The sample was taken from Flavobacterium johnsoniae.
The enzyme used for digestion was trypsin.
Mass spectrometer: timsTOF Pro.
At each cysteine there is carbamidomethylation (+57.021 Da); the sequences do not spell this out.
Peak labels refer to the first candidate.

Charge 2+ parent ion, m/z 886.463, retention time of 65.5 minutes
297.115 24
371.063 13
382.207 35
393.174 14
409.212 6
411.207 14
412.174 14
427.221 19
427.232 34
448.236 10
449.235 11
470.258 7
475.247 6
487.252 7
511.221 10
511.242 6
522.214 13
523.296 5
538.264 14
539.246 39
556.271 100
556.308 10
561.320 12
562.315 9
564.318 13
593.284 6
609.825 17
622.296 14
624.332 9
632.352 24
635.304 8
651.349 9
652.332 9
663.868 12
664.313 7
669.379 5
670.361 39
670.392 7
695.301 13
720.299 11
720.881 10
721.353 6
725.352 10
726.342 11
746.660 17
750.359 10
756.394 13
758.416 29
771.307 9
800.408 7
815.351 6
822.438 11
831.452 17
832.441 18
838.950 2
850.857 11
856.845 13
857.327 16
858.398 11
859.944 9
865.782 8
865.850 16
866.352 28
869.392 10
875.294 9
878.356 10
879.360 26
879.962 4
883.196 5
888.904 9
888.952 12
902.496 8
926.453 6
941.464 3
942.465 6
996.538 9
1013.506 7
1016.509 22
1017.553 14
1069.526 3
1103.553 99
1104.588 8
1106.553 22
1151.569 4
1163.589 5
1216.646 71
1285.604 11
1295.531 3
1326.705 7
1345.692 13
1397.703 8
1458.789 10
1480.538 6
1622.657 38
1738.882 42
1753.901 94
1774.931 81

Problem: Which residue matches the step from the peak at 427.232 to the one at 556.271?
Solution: For a gap of 129.039, the match is glutamate (E), with residue mass 129.043.

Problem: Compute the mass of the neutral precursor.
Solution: Multiplying (m/z − 1.00728) by 2 gives a neutral mass of 1770.911 Da.

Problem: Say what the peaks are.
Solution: y4+ = 448.24, y5+ = 561.32, y6+ = 632.35, y8+ = 831.45, y9+ = 902.50, y11+ = 1103.55, y12+ = 1216.65, y13+ = 1345.69, y14+ = 1458.79, y16++ = 822.44, b4+ = 427.23, b5+ = 556.27, b7+ = 756.39, b9+ = 941.46, b10+ = 1069.53, y14-H2O++ = 720.88, b3-NH3+ = 297.12, b4-H2O+ = 409.21, b5-H2O+ = 538.26, b5-NH3+ = 539.25, b6-H2O+ = 651.35, b6-NH3+ = 652.33

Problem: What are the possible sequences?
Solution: QANLEISNAQAALMAAR, probability 99%

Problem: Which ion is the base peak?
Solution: That's b5+ at m/z 556.271, in other words the first 5 residues (QANLE), charge 1+.

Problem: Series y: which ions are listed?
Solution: y4, y5, y6, y8, y9, y11, y12, y13, y14 and y16.